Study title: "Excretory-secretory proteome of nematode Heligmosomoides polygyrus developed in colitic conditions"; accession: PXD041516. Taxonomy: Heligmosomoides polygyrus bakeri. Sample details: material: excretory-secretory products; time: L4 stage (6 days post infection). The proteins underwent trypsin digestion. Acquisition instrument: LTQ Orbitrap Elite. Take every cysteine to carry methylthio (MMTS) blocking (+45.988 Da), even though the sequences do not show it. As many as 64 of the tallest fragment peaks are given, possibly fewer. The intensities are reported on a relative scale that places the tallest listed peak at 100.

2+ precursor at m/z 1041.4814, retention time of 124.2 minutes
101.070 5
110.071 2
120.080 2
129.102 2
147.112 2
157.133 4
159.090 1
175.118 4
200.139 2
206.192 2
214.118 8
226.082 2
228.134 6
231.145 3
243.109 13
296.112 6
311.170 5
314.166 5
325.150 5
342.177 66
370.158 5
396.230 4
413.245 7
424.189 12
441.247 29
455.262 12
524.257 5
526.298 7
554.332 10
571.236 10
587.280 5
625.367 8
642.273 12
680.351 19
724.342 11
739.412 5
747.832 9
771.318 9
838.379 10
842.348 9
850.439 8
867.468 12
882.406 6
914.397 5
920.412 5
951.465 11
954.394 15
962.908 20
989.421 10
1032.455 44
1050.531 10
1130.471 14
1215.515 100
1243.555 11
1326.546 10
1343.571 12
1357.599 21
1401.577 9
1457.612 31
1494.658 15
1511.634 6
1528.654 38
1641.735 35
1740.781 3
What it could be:
- VNQVLANQPEFAEAFQCK (confidence 0.90)
Modified residues: only the fixed ones
Precursor mass error: -10.9 ppm
Matched intensity: 61%
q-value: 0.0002
Protein's organism: Heligmosomoides polygyrus
Observed mass: 2080.948 Da
Order taken from the database: V1-N2, P9-E10, F15-Q16
Ions assigned: 101.070 [immonium Q]; 120.080 [immonium F]; 129.102 [y(1)-H2O]; 147.112 [y(1)]; 200.139 [int QV-CO]; 214.118 [b(2)]; 228.134 [int QV]; 243.109 [int NQ]; 296.112 [y(2)]; 325.150 [b(3)-NH3]; 342.177 [b(3)]; 441.247 [b(4)]; 455.262 [int NQVL]; 554.332 [b(5)]; 571.236 [y(4)]; 625.367 [b(6)]; 642.273 [y(5)]; 739.412 [b(7)]; 771.318 [y(6)]; 842.348 [y(7)]; 850.439 [b(8)-NH3]; 867.468 [b(8)]; 989.421 [y(8)]; 1215.515 [y(10)]; 1326.546 [y(11)-NH3]; 1343.571 [y(11)]; 1457.612 [y(12)]; 1511.634 [y(13)-NH3]; 1528.654 [y(13)]; 1641.735 [y(14)]